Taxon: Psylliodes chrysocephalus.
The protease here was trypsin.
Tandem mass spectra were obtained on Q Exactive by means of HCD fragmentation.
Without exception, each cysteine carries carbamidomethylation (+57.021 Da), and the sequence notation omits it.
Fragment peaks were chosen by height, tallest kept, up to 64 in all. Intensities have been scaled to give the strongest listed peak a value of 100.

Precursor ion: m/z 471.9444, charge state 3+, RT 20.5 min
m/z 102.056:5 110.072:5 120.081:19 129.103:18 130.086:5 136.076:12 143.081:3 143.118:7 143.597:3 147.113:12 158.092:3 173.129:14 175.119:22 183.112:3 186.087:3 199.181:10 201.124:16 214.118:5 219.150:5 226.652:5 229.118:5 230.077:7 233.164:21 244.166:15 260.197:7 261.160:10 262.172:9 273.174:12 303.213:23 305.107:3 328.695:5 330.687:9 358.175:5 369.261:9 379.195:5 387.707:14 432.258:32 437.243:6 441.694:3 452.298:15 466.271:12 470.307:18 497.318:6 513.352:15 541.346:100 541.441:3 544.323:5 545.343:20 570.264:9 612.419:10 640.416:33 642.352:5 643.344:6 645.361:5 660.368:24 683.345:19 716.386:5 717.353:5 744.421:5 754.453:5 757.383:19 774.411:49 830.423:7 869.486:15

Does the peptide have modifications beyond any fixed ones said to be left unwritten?
No, nothing to report.

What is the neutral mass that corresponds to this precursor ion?
1412.811 Da, which is the difference m/z − 1.00728 multiplied by 3.

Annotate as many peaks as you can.
* 102.056 = imm. E
* 143.597 = y_2-NH3 2+
* 158.092 = y_1-NH3
* 173.129 = internal VT-CO
* 175.119 = y_1
* 183.112 = internal VT-H2O
* 201.124 = internal VT
* 214.118 = internal VN
* 226.652 = b_4-H2O 2+
* 229.118 = internal DI
* 230.077 = internal ND
* 262.172 = b_5-H2O 2+
* 273.174 = y_4 2+
* 303.213 = y_2
* 330.687 = y_5 2+
* 369.261 = b_3
* 379.195 = y_6-NH3 2+
* 387.707 = y_6 2+
* 432.258 = y_3
* 437.243 = y_7 2+
* 452.298 = b_4-H2O
* 466.271 = prec-NH3 3+
* 470.307 = b_4
* 513.352 = a_5
* 541.346 = b_5
* 545.343 = y_4
* 612.419 = a_6
* 640.416 = b_6
* 642.352 = y_5-H2O
* 643.344 = y_5-NH3
* 660.368 = y_5
* 754.453 = b_7
* 757.383 = y_6-NH3
* 774.411 = y_6
* 869.486 = b_8

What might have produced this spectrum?
RLVTAVNDIEKR (0.99)

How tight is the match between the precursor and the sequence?
Theoretical m/z 471.9439; mass error +1.0 ppm.